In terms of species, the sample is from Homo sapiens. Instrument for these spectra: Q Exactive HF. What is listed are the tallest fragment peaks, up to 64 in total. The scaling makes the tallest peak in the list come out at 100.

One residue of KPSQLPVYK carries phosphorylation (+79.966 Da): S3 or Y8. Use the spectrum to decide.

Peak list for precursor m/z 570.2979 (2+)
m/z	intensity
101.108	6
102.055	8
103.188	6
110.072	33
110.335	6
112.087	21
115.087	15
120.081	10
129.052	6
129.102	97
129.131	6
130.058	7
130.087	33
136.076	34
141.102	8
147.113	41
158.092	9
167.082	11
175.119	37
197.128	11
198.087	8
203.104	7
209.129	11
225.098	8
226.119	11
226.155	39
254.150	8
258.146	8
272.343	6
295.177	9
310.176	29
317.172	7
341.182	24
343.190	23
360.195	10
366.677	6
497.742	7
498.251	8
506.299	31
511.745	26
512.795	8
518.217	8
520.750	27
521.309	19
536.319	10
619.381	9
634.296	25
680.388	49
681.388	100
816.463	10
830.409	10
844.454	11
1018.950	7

Agreement with y2 at 310.176, y4 at 506.299 and b5 at 634.296 is found for S3 but not for Y8. The site is S3, that is, KPS[+79.9663]QLPVYK.

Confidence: secure, 99%
Fragment assignments: 147.113 y1; 310.176 y2; 506.299 y4; 619.381 y5; 226.155 b2; 634.296 b5; 830.409 b7; 129.102 y1-H2O; 130.087 y1-NH3; 816.463 y7-H3PO4; 209.129 b2-NH3; 295.177 b3-H3PO4; 536.319 b5-H3PO4; 101.108 a1; 521.309 precursor-H3PO4 2+; 360.195 int. PVY; 136.076 Imm-Y